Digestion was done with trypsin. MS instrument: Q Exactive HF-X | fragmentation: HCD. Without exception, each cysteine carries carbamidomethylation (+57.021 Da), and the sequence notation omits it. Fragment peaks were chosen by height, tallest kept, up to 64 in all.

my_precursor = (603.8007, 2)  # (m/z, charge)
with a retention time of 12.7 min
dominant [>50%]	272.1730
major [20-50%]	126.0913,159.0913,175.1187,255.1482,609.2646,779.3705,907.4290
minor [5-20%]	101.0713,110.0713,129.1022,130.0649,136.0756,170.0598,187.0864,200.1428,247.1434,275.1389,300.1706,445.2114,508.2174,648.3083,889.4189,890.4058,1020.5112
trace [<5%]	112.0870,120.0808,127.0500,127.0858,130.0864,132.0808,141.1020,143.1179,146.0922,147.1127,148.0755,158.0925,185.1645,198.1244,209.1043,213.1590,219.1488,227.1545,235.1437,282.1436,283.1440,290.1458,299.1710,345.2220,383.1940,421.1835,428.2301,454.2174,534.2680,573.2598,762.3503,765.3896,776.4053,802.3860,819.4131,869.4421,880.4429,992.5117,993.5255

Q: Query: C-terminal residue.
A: Arginine, i.e. R.

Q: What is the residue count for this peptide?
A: 9 residues.

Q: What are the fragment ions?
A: [(101.0713, "imm(Q)"), (112.0870, "imm(R-NH3)"), (126.0913, "imm(K(ac)-NH3)"), (143.1179, "imm(K(ac))"), (158.0925, "y1-NH3+"), (159.0913, "imm(W)"), (175.1187, "y1+"), (272.1730, "a2+"), (290.1458, "y2+"), (299.1710, "QK[Acetyl] internal"), (300.1706, "b2+"), (421.1835, "y3+"), (428.2301, "b3+"), (445.2114, "y7-H2O++"), (454.2174, "y7++"), (508.2174, "y4+"), (609.2646, "y5+"), (762.3503, "y6-NH3+"), (779.3705, "y6+"), (889.4189, "y7-H2O+"), (890.4058, "y7-NH3+"), (907.4290, "y7+"), (1020.5112, "y8+")]

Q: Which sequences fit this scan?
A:
- WIQK[Acetyl]TSMDR (prob. 0.99)

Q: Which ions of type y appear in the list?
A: y1, y2, y3, y4, y5, y6, y7 and y8.

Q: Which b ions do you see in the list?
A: b2 and b3.

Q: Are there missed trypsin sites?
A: No.